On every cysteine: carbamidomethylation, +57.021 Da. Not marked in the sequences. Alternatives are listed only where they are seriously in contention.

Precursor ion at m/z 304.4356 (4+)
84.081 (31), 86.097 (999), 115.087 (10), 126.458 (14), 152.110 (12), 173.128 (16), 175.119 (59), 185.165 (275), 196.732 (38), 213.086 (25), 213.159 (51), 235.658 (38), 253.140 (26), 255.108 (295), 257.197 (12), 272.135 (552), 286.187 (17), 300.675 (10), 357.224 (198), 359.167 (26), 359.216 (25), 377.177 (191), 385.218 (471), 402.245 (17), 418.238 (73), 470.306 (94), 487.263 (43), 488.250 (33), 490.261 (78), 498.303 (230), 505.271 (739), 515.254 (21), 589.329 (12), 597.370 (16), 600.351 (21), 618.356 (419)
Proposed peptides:
#1 DRIIVLSDRK, 99%
Modified residues: none; Chemical formula: C52H95N17O16; Theoretical neutral mass: 1213.7143 Da; Explained intensity: 90%; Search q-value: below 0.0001; Organism: Sordaria macrospora; Observed mass: 1213.713 Da; Order not fixed by the main ion series: D1-R2, R9-K10
Fragment assignments: 84.081 -> imm. K-NH3; 86.097 -> imm. L/I; 152.110 -> y2++; 185.165 -> internal IV-CO; 213.159 -> internal IV; 253.140 -> y4++; 255.108 -> b2-NH3; 272.135 -> b2; 286.187 -> y2-NH3; 300.675 -> y5-H2O++; 357.224 -> a3; 359.167 -> internal SDR; 359.216 -> y6++; 385.218 -> b3; 418.238 -> y3; 470.306 -> a4; 487.263 -> y4-H2O; 488.250 -> y4-NH3; 498.303 -> b4; 505.271 -> y4; 597.370 -> b5; 600.351 -> y5-H2O; 618.356 -> y5

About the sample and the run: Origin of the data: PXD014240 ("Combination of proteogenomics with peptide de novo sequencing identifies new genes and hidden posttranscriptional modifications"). Sample: Sordaria macrospora. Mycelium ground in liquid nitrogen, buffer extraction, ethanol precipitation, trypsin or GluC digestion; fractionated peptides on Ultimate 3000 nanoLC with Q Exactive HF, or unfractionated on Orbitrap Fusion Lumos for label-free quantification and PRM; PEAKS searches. Sample conditions: strain: R19027 (wild type); genotype: wild type; genome: PRJNA391581; material: mycelium; time: 7 days; medium: BMM liquid medium; method: trypsin digestion, pH 8. Protease used: trypsin.